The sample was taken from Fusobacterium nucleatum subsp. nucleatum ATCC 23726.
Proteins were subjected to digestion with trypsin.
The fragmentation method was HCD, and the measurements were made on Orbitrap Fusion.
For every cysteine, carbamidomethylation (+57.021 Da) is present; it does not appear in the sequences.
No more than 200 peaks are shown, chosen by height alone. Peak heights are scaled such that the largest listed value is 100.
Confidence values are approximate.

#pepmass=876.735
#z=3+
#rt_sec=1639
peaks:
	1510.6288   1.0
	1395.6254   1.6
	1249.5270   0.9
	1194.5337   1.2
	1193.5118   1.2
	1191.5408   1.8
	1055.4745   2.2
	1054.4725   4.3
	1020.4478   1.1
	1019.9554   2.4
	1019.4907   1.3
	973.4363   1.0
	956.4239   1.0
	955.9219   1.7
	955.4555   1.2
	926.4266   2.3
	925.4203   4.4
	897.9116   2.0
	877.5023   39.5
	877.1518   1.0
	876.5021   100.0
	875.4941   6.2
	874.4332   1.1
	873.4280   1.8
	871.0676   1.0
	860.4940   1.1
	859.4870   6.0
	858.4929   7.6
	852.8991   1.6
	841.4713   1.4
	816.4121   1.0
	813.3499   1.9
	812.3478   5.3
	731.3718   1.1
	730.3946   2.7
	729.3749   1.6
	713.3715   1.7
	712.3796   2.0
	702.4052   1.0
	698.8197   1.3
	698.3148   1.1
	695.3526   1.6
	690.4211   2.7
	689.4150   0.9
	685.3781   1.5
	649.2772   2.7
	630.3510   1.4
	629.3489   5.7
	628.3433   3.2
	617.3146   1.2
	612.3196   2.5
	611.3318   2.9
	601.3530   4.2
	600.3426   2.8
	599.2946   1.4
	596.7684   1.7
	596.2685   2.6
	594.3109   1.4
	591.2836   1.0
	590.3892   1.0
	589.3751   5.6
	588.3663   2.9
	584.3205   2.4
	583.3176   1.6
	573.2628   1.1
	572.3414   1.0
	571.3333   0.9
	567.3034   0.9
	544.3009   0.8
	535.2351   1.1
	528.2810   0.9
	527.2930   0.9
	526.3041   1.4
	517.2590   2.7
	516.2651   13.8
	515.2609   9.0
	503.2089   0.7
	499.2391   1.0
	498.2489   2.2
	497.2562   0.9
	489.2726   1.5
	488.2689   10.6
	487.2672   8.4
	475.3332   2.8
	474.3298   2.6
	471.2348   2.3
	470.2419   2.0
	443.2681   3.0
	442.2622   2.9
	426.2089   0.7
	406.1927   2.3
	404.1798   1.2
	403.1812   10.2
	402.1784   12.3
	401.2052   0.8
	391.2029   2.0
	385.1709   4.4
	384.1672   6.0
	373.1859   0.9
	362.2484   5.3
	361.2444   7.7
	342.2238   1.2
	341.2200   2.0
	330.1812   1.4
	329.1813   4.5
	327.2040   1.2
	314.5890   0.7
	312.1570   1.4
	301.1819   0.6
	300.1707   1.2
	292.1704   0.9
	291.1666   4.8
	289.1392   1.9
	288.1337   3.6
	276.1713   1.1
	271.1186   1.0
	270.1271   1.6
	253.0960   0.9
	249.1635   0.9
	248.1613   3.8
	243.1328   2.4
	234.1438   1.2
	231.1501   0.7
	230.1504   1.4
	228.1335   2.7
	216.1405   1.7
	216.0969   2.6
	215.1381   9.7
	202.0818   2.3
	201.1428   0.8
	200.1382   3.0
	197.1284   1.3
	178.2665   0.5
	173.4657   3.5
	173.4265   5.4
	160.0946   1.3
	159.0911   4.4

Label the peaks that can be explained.
| m/z | ion |
|---|---|
| 234.1438 | y2 +SK |
| 291.1666 | y3 +G |
| 406.1927 | y4 +D |
| 535.2351 | y5 +E |
| 649.2772 | y6 +N |
| 812.3478 | y7 +Y |
| 925.4203 | y8 +I |
| 1054.4725 | y9 +E |
| 1191.5408 | y10 +H |
| 596.2685 | y10++ |
| 1395.6254 | y12 +GF |
| 698.3148 | y12++ |
| 1510.6288 | y13 +D |
| 897.9116 | y16++ +GVQ |
| 1193.5118 | y21++ |
| 243.1328 | b2 +EI |
| 591.2836 | b5 +SNF |
| 312.1570 | b3-H2O |
| 573.2628 | b5-H2O |
| 873.4280 | b8-H2O |
| 215.1381 | a2 |
| 871.0676 | p-NH3+++ |
| 216.1405 | a2 M+1 |
| 292.1704 | y3 M+1 |
| 596.7684 | y10++ M+1 |
| 698.8197 | y12++ M+1 |
| 813.3499 | y7 M+1 |
| 874.4332 | b8-H2O M+1 |
| 926.4266 | y8 M+1 |
| 1055.4745 | y9 M+1 |

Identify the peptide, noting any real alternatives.
EISNFKDGVQDGFHEIYNEDGSK, very high

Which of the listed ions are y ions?
y2, y3, y4, y5, y6, y7, y8, y9, y10, y12, y13, y16 and y21.

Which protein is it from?
MORN repeat protein (HMPREF0397_0213, D5RAH8), residues 272 to 294.

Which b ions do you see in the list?
b2 and b5.